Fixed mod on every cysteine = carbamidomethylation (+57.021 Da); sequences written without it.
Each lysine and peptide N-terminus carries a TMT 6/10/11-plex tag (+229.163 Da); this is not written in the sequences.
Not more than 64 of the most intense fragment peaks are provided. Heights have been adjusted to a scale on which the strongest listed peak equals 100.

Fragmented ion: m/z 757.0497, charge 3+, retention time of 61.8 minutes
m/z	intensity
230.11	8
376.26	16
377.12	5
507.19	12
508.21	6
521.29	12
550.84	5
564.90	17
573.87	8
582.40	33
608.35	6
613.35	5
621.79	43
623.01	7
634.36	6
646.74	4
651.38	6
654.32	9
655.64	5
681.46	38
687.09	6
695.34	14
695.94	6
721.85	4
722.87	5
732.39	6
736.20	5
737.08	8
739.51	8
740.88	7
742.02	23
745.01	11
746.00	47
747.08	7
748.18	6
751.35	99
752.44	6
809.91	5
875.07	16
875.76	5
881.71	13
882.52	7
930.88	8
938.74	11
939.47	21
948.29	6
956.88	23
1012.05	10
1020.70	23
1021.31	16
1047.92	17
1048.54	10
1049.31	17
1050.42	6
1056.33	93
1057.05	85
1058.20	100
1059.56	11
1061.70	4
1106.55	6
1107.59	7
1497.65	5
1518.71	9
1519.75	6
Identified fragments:
ion	m/z
y4+	751.35
y7++	582.40
y6+	1049.31
y1+	376.26
y12++	875.07
b12++	881.71
y2+	507.19
b2+	521.29
y13++ or b13-H2O++	938.74
y3+	654.32
b10+	1518.71
y4+ isotope	752.44
b3+	634.36
b7+	1106.55
b10+ isotope	1519.75
y2+ isotope	508.21
y6+ isotope	1050.42
y1+ isotope	377.12
y8++	646.74
Sequences that fit:
1. YQLQSQENFEPFMK with a sodium ion in place of a proton (+21.982 Da) (unlocalised) [90%]
From protein: Fatty acid-binding protein, liver (Fabp1, P12710); Protein's organism: Mus musculus; Neutral mass: 2268.127 Da

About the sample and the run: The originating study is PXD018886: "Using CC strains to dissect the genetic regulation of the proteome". Organism(s): Mus musculus. Recorded for this sample: material: liver; strain: Collaborative Cross inbred strains (mixed); mixed: 10 Collaborative Cross mice of both sexes plus pooled reference channel. The peptides come from proteins digested with trypsin. Acquisition details: instrument Orbitrap Fusion Lumos, fragmentation CID. MS2 resolution: low (0.5 m/z tolerance).